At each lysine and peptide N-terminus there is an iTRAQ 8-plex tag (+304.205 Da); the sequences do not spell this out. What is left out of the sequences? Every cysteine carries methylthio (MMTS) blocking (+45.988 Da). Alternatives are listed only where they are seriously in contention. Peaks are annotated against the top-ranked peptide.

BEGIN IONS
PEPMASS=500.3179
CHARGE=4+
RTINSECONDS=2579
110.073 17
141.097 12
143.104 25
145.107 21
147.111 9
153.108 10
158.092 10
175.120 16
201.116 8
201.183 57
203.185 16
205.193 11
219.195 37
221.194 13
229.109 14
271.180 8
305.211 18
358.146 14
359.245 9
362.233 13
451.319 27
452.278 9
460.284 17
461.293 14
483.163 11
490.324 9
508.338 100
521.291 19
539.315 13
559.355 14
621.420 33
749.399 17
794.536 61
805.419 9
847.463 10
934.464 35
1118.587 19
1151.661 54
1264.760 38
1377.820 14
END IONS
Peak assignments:
305.211 tag ion
359.245 y4-NH3++
362.233 b1
451.319 y1
490.324 y2-H2O
508.338 y2
621.420 y3
794.536 b2
1151.661 b5
1264.760 b6
1377.820 b7
Suggested sequence: GKPMELIIGK, 0.99
Modifications: only the fixed ones
Elemental formula: C70[13C]21H160N21[15N]3O22S
Calculated monoisotopic mass: 1997.2475 Da
Explained intensity: 44%
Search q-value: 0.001
Protein: AH receptor-interacting protein (AIP, O00170)
Location: 57-66
Taxon: Homo sapiens
Precursor neutral mass: 1997.242 Da

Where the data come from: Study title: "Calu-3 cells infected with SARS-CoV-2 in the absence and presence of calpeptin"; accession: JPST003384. Sample source (organism): Homo sapiens. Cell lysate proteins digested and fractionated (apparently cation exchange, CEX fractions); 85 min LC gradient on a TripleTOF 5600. Sample conditions: strain: Calu-3; material: cells. Digest: trypsin. MS instrument: TripleTOF 5600.